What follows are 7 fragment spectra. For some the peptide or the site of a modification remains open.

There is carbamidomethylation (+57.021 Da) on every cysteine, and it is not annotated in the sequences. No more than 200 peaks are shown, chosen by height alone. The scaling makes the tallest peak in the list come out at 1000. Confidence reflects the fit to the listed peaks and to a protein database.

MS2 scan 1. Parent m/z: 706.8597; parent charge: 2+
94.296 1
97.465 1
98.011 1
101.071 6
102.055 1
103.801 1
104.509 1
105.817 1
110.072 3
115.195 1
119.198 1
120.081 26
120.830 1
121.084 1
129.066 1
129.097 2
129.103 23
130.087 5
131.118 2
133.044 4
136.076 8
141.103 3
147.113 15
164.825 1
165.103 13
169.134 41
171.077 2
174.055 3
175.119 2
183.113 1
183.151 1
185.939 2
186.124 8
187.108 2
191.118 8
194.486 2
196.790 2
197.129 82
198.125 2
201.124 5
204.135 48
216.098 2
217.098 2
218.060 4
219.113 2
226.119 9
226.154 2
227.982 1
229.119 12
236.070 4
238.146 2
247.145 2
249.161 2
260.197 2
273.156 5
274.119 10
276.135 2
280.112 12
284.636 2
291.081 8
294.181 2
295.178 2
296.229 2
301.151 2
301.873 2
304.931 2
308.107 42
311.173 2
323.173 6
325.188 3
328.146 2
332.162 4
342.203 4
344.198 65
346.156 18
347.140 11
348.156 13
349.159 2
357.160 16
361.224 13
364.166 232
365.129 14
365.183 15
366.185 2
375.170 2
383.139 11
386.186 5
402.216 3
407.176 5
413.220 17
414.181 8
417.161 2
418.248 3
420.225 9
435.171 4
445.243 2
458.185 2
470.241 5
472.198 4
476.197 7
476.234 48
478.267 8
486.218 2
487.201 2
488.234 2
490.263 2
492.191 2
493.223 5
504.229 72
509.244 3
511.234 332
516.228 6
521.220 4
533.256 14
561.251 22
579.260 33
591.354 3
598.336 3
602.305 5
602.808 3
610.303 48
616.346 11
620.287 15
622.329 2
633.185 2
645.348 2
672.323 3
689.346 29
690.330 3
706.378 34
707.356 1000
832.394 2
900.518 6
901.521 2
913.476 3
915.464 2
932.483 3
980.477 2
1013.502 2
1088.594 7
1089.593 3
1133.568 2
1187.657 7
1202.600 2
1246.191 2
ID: EDYLAIPVFCGK as its M+1 isotope
Match confidence: good
Fragment annotation:
147.113  y1
204.135  y2
364.166  y3
511.234  y4
610.303  y5
521.220  b4
129.103  y1-H2O
130.087  y1-NH3
186.124  y2-H2O
187.108  y2-NH3
346.156  y3-H2O
347.140  y3-NH3
493.223  y4-H2O
690.330  y6-NH3
102.055  a1
169.134  int PV-CO
197.129  int PV
218.060  int CG
247.145  int VF
280.112  int FC-CO
308.107  int FC
344.198  int PVF
365.129  int FCG
407.176  int VFC
504.229  int PVFC
561.251  int PVFCG
120.081  Imm-F
133.044  Imm-C(cam)
136.076  Imm-Y
121.084  Imm-F isotope

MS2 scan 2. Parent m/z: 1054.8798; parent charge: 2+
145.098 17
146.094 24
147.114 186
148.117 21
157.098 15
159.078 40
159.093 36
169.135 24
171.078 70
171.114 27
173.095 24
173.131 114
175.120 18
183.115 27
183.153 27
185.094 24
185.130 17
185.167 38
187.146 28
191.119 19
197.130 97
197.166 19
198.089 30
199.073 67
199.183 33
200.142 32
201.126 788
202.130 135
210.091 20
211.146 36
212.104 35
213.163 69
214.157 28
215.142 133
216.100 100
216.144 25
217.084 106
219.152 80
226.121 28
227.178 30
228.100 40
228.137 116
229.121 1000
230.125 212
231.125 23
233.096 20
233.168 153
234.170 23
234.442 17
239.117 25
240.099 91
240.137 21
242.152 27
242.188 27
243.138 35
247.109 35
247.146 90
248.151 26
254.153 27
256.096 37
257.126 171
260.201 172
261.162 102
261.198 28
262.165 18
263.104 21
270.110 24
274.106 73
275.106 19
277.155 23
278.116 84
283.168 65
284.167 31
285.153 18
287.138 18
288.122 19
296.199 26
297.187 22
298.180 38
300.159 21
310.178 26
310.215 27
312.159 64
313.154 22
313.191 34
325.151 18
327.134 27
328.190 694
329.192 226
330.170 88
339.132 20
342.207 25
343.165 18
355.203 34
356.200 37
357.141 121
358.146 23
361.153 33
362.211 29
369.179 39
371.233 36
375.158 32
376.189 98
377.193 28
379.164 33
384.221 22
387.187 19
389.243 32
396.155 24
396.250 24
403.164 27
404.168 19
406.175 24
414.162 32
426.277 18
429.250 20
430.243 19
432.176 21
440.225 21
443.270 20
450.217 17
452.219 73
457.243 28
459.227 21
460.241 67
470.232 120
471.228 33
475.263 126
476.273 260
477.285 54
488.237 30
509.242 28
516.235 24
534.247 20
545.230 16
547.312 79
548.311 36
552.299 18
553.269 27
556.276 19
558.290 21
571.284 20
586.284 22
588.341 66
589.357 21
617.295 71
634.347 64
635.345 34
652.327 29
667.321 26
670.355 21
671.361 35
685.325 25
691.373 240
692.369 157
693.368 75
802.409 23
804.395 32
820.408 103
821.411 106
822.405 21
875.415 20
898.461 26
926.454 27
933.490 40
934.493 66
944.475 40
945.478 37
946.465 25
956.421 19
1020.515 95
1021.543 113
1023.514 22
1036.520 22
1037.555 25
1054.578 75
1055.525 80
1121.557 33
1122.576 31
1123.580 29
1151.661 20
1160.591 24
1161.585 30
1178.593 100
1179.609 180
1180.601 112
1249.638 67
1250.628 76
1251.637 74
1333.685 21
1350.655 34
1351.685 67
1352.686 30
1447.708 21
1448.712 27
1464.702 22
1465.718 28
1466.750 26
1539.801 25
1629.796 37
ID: unidentified

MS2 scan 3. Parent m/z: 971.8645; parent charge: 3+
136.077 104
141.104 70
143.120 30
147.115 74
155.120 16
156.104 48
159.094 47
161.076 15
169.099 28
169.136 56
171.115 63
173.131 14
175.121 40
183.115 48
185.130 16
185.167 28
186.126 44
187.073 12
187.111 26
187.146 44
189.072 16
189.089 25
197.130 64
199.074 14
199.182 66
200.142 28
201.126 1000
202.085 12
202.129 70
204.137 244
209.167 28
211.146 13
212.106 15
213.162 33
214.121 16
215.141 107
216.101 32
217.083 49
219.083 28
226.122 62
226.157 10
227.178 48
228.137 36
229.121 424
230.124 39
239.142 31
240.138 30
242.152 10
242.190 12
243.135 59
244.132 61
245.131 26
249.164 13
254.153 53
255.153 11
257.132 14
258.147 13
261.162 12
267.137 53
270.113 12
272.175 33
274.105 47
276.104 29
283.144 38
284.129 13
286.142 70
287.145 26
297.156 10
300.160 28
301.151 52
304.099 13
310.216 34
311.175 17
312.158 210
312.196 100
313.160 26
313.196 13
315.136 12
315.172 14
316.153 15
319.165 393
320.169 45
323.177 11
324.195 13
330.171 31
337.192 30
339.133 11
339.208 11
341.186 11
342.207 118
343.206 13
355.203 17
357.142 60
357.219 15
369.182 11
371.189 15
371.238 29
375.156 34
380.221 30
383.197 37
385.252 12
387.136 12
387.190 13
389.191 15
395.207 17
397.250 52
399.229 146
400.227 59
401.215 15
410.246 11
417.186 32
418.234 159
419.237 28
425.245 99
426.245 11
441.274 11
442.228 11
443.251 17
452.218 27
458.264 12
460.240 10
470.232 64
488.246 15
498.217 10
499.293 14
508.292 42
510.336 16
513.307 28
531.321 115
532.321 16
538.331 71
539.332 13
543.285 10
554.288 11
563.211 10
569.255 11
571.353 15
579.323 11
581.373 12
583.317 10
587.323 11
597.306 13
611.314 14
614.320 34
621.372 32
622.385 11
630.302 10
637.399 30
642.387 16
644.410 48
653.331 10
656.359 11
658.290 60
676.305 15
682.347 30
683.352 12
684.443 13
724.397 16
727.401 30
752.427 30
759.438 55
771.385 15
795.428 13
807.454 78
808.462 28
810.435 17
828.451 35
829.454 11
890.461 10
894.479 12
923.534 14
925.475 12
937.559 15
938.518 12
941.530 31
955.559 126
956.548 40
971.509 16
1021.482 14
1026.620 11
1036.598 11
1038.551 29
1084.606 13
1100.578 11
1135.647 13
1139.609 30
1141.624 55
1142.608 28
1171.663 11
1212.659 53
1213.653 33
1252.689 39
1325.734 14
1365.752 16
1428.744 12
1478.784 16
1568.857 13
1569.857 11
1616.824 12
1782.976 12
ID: DILGMSEGTIITLDKLAGEPVDILVN(+0.98)GK as its M+1 isotope
Match confidence: firm
Fragment annotation:
147.115  y1
204.137  y2
319.165  y3
418.234  y4
531.321  y5
644.410  y6
759.438  y7
380.221  y7++
955.559  y9
1084.606  y10
1141.624  y11
1212.659  y12
229.121  b2
342.207  b3
399.229  b4
186.126  y2-H2O
187.111  y2-NH3
301.151  y3-H2O
400.227  y4-H2O
324.195  b3-H2O
201.126  a2
371.238  a4
143.120  int LG-CO
161.076  int GM-CO
169.136  int PV-CO
171.115  int LG
185.130  int LA
185.167  int LV-CO
187.073  int EG
187.146  int TI-CO
189.072  int GM
189.089  int SE-CO
197.130  int PV
199.074  int SE-H2O
199.182  int IL-CO
213.162  int LV
215.141  int TI
217.083  int SE
219.083  int MS
227.178  int IL
242.152  int LAG
242.190  int KL
244.132  int DK
274.105  int SEG
276.104  int GMS
284.129  int GEP
312.158  int PVD
330.171  int TLD
357.219  int LDK
375.156  int SEGT
383.197  int GEPV
385.252  int GTII
389.191  int LGMS
425.245  int PVDI
441.274  int VDIL
443.251  int ITLD
458.264  int TLDK
538.331  int PVDIL
637.399  int PVDILV
202.129  a2 isotope
230.124  b2 isotope
313.160  int PVD isotope
320.169  y3 isotope
343.206  b3 isotope
419.237  y4 isotope
426.245  int PVDI isotope
532.321  y5 isotope
539.332  int PVDIL isotope
956.548  y9 isotope
1213.653  y12 isotope

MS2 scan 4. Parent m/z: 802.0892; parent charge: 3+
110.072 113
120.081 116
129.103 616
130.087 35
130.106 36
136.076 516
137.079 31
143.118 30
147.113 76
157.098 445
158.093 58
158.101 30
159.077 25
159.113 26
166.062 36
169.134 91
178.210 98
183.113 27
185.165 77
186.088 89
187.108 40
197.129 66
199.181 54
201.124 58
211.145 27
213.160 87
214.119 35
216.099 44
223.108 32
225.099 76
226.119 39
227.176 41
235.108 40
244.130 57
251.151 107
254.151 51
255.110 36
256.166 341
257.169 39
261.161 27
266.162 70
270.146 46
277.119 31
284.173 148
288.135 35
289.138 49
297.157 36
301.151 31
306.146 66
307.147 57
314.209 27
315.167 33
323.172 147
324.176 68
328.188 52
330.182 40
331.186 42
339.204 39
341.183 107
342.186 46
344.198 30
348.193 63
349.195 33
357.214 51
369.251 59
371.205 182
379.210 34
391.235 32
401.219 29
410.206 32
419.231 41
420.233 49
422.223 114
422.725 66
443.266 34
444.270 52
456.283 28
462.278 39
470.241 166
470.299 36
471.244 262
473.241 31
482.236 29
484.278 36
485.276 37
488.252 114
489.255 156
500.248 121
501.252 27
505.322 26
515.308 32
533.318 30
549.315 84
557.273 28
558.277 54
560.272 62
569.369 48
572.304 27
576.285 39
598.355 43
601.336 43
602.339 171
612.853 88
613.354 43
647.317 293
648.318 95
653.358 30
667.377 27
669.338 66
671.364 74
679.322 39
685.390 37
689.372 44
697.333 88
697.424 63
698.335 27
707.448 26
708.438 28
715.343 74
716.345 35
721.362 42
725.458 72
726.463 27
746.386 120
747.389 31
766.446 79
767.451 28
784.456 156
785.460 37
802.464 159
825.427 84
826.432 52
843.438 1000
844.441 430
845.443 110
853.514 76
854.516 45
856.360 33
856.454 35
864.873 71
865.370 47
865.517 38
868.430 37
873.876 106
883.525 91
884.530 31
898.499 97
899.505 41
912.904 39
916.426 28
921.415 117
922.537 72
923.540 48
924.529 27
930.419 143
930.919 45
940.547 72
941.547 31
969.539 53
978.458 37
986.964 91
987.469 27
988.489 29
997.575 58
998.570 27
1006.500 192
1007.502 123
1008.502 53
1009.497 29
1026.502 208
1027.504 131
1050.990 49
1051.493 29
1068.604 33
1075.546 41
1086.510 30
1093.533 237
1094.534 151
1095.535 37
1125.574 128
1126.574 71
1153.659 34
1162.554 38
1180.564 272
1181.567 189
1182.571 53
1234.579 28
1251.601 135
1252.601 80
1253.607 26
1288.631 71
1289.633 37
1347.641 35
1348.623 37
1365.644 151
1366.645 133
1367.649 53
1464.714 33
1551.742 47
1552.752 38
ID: (+42.01)-IVLDKLQ(+0.98)SVNASSYPVFESHK
Match confidence: good
Fragment annotation:
147.113  y1
284.173  y2
371.205  y3
500.248  y4
647.317  y5
746.386  y6
843.438  y7
422.223  y7++
1006.500  y8
1093.533  y9
1180.564  y10
1251.601  y11
1365.644  y12
1464.714  y13
1551.742  y14
1075.546  y19++
1153.659  b10
612.853  b11++
129.103  y1-H2O
130.087  y1-NH3
266.162  y2-H2O
482.236  y4-H2O
825.427  y7-H2O
988.489  y8-H2O
1162.554  y10-H2O
1234.579  y11-NH3
1347.641  y12-H2O
1348.623  y12-NH3
227.176  a2
301.151  int SVN
328.188  int VLD
344.198  int PVF
357.214  int LDK
456.283  int VLDK
470.299  int LDKL
473.241  int PVFE
560.272  int PVFES
697.333  int PVFESH
110.072  Imm-H
120.081  Imm-F
136.076  Imm-Y
130.106  y1-H2O isotope
137.079  Imm-Y isotope
422.725  y7++ isotope
501.252  y4 isotope
613.354  b11++ isotope
648.318  y5 isotope
698.335  int PVFESH isotope
747.389  y6 isotope
826.432  y7-H2O isotope
844.441  y7 isotope
845.443  y7 2nd isotope
1007.502  y8 isotope
1008.502  y8 2nd isotope
1009.497  y8 3rd isotope
1094.534  y9 isotope
1095.535  y9 2nd isotope
1181.567  y10 isotope
1182.571  y10 2nd isotope
1252.601  y11 isotope
1253.607  y11 2nd isotope
1366.645  y12 isotope
1367.649  y12 2nd isotope
1552.752  y14 isotope

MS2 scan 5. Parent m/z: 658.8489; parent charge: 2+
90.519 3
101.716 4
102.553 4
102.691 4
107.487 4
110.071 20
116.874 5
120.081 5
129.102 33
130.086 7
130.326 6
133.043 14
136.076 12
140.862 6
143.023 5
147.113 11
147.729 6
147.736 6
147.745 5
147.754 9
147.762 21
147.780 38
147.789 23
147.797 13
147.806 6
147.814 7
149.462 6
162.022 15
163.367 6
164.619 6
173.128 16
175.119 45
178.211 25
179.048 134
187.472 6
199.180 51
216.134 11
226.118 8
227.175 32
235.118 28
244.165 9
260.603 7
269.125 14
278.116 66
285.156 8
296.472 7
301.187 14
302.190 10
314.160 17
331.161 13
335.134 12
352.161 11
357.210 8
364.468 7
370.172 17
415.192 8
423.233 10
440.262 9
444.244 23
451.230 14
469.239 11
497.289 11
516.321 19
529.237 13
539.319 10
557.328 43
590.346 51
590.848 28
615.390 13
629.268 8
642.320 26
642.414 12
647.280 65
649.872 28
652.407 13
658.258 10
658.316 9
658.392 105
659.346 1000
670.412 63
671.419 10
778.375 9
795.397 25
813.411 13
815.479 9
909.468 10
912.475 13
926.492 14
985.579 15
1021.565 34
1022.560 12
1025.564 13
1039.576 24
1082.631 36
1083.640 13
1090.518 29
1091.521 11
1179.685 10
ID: no confident match

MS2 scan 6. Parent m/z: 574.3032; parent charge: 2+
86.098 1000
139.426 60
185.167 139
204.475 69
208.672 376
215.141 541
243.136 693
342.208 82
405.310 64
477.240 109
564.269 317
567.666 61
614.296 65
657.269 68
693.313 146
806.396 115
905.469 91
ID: no confident match

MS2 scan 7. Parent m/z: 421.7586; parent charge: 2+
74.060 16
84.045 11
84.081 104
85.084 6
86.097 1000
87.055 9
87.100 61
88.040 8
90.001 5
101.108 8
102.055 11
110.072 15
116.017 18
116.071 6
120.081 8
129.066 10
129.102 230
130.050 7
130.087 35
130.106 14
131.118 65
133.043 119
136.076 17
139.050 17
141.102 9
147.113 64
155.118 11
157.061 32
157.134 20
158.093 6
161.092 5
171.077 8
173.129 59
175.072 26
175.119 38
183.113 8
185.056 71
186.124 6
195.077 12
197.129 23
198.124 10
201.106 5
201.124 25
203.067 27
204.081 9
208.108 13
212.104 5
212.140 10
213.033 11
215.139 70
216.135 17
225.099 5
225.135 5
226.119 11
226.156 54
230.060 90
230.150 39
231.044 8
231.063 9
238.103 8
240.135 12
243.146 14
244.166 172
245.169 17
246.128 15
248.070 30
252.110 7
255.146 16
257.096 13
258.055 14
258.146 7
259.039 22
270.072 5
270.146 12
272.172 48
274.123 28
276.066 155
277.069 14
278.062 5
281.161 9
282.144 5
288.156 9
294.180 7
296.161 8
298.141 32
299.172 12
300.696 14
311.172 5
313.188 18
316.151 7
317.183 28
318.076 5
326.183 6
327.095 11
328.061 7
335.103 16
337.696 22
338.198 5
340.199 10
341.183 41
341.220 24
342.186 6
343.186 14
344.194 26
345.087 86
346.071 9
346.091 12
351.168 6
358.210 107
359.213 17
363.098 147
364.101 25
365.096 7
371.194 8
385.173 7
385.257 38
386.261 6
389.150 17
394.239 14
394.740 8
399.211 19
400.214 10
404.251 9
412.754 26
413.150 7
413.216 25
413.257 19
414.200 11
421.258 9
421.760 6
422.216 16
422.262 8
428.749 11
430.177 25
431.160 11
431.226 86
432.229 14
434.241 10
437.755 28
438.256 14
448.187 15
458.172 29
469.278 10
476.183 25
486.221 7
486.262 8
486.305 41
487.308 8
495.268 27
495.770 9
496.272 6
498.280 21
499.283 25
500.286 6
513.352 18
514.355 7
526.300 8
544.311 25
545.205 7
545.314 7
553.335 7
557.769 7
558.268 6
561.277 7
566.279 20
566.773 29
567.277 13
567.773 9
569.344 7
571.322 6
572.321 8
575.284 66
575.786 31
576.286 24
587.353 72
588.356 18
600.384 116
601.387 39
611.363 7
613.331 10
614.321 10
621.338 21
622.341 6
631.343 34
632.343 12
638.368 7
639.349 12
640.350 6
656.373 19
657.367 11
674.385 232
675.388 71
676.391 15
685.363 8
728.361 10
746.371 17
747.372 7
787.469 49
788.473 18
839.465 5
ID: KIN(+0.98)KNPK
Match confidence: firm
Fragment annotation:
147.113  y1
244.166  y2
358.210  y3
486.305  y4
129.102  y1-H2O
130.087  y1-NH3
226.156  y2-H2O
341.183  y3-NH3
469.278  y4-NH3
340.199  b3-NH3
101.108  a1
412.754  parent-H2O++
421.760  parent++
84.081  Imm-K-NH3
86.097  Imm-L/I
87.055  Imm-N
85.084  Imm-K-NH3 isotope
87.100  Imm-L/I isotope
130.106  y1-H2O isotope
245.169  y2 isotope
342.186  y3-NH3 isotope
359.213  y3 isotope
413.257  parent-H2O++ isotope
487.308  y4 isotope

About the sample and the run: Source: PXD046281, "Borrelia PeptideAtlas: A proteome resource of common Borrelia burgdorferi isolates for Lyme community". The origin of the sample is Borreliella burgdorferi.